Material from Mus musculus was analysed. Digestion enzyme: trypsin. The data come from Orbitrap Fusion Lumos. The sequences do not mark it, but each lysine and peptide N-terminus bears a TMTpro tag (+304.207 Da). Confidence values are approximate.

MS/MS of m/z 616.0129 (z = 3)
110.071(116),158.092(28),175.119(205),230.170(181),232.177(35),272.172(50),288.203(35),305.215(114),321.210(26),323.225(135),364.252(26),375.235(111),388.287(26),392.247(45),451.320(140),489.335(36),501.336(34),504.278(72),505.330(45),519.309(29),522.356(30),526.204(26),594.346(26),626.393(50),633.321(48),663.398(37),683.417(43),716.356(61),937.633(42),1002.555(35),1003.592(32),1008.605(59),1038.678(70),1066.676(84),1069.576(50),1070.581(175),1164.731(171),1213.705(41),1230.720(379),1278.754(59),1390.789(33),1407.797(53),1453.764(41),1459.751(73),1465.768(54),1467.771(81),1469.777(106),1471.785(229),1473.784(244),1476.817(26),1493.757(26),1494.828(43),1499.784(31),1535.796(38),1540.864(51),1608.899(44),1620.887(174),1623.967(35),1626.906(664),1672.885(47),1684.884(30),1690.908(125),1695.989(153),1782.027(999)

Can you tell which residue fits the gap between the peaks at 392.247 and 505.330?
Gap: 113.083 | Match: leucine or isoleucine (L/I) | Residue mass: 113.084

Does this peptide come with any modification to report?
Yes, list oxidation on M5.

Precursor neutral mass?
1845.017 Da [(m/z − 1.00728) × 3].

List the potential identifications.
SLKEM(+15.99)EESIR
Chance of being right: 99%

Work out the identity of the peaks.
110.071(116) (?),158.092(28) (y1-NH3+),175.119(205) (y1+),230.170(181) (?),232.177(35) (?),272.172(50) (?),288.203(35) (y2+),305.215(114) (whole tag),321.210(26) (?),323.225(135) (?),364.252(26) (a1+),375.235(111) (y3+),388.287(26) (?),392.247(45) (b1+),451.320(140) (?),489.335(36) (?),501.336(34) (?),504.278(72) (y4+),505.330(45) (b2+),519.309(29) (?),522.356(30) (?),526.204(26) (?),594.346(26) (?),626.393(50) (?),633.321(48) (y5+),663.398(37) (?),683.417(43) (?),716.356(61) (y6-CH4SO+),937.633(42) (b3+),1002.555(35) (?),1003.592(32) (?),1008.605(59) (?),1038.678(70) (a4+),1066.676(84) (b4+),1069.576(50) (?),1070.581(175) (?),1164.731(171) (?),1213.705(41) (b5+),1230.720(379) (?),1278.754(59) (b6-CH4SO+),1390.789(33) (y9-CH4SO+),1407.797(53) (b7-CH4SO+),1453.764(41) (?),1459.751(73) (?),1465.768(54) (?),1467.771(81) (?),1469.777(106) (?),1471.785(229) (b7+),1473.784(244) (?),1476.817(26) (?),1493.757(26) (?),1494.828(43) (b8-CH4SO+),1499.784(31) (?),1535.796(38) (?),1540.864(51) (?),1608.899(44) (?),1620.887(174) (?),1623.967(35) (?),1626.906(664) (?),1672.885(47) (?),1684.884(30) (?),1690.908(125) (?),1695.989(153) (?),1782.027(999) (?)

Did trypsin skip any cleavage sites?
1 skipped, after K3.

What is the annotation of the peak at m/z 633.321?
At m/z 633.321: y5+, corresponding to the last 5 residues (EESIR), charge 1+.

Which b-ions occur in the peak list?
b1, b2, b3, b4, b5 and b7.

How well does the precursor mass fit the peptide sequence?
The calculated m/z is 616.0127, so the error is +0.3 ppm.